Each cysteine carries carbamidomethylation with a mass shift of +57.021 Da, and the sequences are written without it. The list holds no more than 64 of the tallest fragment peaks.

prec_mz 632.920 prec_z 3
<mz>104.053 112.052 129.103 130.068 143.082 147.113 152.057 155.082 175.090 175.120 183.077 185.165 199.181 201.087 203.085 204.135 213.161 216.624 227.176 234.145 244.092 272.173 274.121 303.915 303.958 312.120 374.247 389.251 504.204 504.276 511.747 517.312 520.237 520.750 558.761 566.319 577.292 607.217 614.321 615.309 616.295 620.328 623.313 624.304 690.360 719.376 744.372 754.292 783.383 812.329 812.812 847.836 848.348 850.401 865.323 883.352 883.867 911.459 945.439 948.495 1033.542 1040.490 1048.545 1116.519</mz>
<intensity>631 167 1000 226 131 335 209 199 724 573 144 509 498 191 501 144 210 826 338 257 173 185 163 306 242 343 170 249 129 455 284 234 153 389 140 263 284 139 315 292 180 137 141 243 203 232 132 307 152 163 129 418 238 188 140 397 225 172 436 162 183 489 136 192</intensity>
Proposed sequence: MAAGNENEDDCWN[Deamidated]GKGK
Estimated probability: 99%
Mods: deamidation on N13; Matched intensity: 31%; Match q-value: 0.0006; Protein: Glypican-4 (Gpc4, P51655); Species: Mus musculus
Peak identities: 104.053: immonium M; 129.103: y_1-H2O+; 147.113: y_1+; 175.090: a_2+; 203.085: b_2+; 204.135: y_2+; 274.121: b_3+; 389.251: y_4+; 504.276: y_5+; 690.360: y_6+; 812.329: y_14++; 847.836: y_15++; 850.401: y_7+; 883.352: y_16++

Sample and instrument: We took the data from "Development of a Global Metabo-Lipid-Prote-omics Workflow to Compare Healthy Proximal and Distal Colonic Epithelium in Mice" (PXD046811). Sampled organism(s): Mus musculus. The protease used was trypsin. Acquisition details: instrument Q Exactive HF-X, fragmentation HCD.